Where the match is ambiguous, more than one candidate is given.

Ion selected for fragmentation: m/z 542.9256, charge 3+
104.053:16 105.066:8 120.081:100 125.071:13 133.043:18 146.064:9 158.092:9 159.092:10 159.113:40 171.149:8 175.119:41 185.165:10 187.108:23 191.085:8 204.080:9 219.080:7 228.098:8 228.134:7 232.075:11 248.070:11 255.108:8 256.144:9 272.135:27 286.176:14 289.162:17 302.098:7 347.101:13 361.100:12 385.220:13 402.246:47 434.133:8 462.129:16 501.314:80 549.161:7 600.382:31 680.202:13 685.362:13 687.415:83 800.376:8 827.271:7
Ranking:
#1 MSC[Carbamidomethyl]ADDFLSVVLNR, 0.99
Mass error: +0.5 ppm; Bond coverage: 9 of 13; From protein: Albumin (ALB, A0A8C0P0P8); Taxon: Canis lupus; Order not fixed by the main ion series: M1-S2, C3-D6
Fragment assignments: 104.053 (M immonium), 120.081 (F immonium), 133.043 (C(cam) immonium), 158.092 (y1-NH3), 159.113 (int(SV-CO)), 175.119 (y1), 187.108 (int(SV)), 191.085 (a2), 204.080 (int(C[Carbamidomethyl]A-CO)), 219.080 (b2), 228.134 (int(LN)), 232.075 (int(C[Carbamidomethyl]A)), 248.070 (int(SC[Carbamidomethyl])), 272.135 (y2-NH3), 286.176 (int(SVV)), 289.162 (y2), 302.098 (int(ADD)), 347.101 (int(C[Carbamidomethyl]AD)), 361.100 (b3-H2O), 385.220 (y3-NH3), 402.246 (y3), 434.133 (int(SC[Carbamidomethyl]AD)), 462.129 (int(C[Carbamidomethyl]ADD)), 501.314 (y4), 600.382 (y5), 680.202 (b6), 687.415 (y6), 827.271 (b7)

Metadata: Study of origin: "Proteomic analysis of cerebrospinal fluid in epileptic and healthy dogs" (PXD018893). Taxonomy: Canis lupus familiaris. The sample: material: cerebrospinal fluid. Digestion of the proteins employed trypsin. The instrument was Q Exactive Plus.